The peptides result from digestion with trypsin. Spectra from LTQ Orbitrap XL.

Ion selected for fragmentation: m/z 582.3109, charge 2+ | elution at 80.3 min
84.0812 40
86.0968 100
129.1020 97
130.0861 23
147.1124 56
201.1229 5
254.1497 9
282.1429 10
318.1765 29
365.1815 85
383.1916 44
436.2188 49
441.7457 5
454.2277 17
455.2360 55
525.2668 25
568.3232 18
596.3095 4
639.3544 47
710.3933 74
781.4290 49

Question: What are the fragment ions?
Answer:
86.0968  imm L/I
129.1020  y1-H2O
365.1815  b4-H2O
710.3933  y7
147.1124  y1
455.2360  y4
436.2188  b5-H2O
781.4290  y8
639.3544  y6
383.1916  b4
84.0812  imm K-NH3
318.1765  y3
525.2668  b6
130.0861  y1-NH3
568.3232  y5
454.2277  b5
282.1429  b3
254.1497  a3
441.7457  y9²⁺
596.3095  b7

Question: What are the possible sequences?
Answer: (-17.03)-QGLTAAAIHGNK (high)

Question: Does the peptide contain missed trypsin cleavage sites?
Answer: No site was missed.

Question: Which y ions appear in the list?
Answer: y1, y3, y4, y5, y6, y7, y8 and y9.

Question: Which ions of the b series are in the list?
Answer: b3, b4, b5, b6 and b7.